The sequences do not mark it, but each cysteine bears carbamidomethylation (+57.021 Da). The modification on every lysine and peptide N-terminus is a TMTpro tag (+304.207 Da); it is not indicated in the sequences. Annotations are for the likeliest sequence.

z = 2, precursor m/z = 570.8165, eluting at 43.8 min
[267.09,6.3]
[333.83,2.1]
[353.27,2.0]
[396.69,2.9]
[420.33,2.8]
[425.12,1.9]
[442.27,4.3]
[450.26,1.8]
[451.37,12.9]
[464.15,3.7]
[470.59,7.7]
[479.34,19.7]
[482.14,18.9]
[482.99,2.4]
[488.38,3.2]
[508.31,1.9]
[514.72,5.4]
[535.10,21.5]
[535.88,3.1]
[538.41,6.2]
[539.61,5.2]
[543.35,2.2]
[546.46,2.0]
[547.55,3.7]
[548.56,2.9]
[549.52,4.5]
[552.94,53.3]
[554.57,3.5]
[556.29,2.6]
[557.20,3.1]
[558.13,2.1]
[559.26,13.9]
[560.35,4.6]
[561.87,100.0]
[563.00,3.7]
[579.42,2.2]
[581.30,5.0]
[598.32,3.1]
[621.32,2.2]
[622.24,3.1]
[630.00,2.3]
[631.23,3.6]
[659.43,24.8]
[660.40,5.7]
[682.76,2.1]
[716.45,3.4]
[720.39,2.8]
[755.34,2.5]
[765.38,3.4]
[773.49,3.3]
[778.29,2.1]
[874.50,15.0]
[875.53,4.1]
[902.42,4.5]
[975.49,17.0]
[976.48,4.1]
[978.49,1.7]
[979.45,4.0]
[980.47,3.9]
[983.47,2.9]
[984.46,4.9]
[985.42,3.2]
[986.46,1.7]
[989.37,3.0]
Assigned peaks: y(2) 267.09, y(4) 425.12, y(5) 482.14, y(6) 581.30, y(8) 765.38, b(4) 659.43, b(5) 716.45, b(6) 773.49, b(7) 874.50, b(8) 975.49, y(5)-H2O 464.15, parent-H2O^2 561.87, y(5) M+1 482.99, b(4) M+1 660.40, b(7) M+1 875.53, b(8) M+1 976.48
Peptide call: AALVGGTTM[Oxidation]
Probability correct: 0.99
PTMs: oxidation on M9
Calculated monoisotopic mass: 1139.6181 Da
Mass error: +0.3 ppm
Share of listed intensity explained: 46%
Backbone bonds with an ion: 7 of 8
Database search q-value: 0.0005
Specificity: one end was not made by the enzyme

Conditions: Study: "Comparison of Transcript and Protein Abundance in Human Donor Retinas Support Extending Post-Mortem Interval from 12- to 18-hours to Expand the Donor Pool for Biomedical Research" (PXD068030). Organism of origin: Homo sapiens. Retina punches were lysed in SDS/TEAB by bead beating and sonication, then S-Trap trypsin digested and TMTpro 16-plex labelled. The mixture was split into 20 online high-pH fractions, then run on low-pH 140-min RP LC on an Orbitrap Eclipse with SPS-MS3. Experimental condition: material: retina (macular punch inferior to fovea); mixed in multiplex: post-mortem interval 12 h and 18 h, 7 donors; fraction: high pH fraction 22% acetonitrile. Peptides were produced with trypsin as the protease. Tandem mass spectra were obtained on Orbitrap Eclipse by means of CID fragmentation. Fragment m/z values are accurate only to about 0.5.